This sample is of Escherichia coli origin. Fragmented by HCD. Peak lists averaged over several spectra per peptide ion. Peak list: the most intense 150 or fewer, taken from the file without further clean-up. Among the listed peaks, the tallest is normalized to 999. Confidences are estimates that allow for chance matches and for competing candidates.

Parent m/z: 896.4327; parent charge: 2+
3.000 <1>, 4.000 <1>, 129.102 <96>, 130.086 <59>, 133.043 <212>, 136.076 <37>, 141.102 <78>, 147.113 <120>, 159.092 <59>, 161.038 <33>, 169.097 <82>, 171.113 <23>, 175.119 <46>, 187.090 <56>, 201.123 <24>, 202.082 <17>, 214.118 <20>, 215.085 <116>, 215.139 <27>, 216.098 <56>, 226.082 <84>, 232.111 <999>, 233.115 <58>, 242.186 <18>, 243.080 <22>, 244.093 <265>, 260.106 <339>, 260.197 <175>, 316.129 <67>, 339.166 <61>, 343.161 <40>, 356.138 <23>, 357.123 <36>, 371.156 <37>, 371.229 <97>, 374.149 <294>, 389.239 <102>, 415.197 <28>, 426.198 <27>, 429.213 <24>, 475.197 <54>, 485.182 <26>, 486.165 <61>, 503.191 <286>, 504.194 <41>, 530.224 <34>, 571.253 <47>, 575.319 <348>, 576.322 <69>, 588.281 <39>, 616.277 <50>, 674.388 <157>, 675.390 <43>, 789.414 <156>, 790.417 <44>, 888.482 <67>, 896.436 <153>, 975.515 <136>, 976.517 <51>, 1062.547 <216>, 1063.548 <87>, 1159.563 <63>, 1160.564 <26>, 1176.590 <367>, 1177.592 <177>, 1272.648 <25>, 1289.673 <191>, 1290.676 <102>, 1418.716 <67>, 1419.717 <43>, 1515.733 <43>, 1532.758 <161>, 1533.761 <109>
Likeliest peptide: C(cam)VNELNSSVDVWELK [0.99]
Mods: carbamidomethylation on C1
Calculated monoisotopic mass: 1790.8509 Da
Cleavages seen: 13 of 14
Fragment assignments: 129.102 y1-18, 130.086 y1-17, 133.043 a1, 147.113 y1, 159.092 imm. W, 202.082 NS internal, 214.118 VN internal, 216.098 NE-28 internal, 226.082 NE-18 internal, 232.111 a2, 233.115 a2 isotope, 242.186 y2-18, 244.093 NE internal, 260.106 b2, 260.197 y2, 316.129 WE internal, 343.161 VNE internal, 356.138 b3-18, 357.123 b3-17, 371.229 y3-18, 374.149 b3, 389.239 y3, 415.197 VWE internal, 429.213 WEL internal, 475.197 a4, 485.182 b4-18, 486.165 b4-17, 503.191 b4, 504.194 b4 isotope, 530.224 DVWE internal, 575.319 y4, 576.322 y4 isotope, 588.281 a5, 616.277 b5, 674.388 y5, 675.390 y5 isotope, 789.414 y6, 790.417 y6 isotope, 888.482 y7, 896.436 parent^2, 975.515 y8, 976.517 y8 isotope, 1062.547 y9, 1063.548 y9 isotope, 1159.563 y10-17, 1160.564 y10-17 isotope, 1176.590 y10, 1177.592 y10 isotope, 1272.648 y11-17, 1289.673 y11, 1290.676 y11 isotope, 1418.716 y12, 1419.717 y12 isotope, 1515.733 y13-17, 1532.758 y13, 1533.761 y13 isotope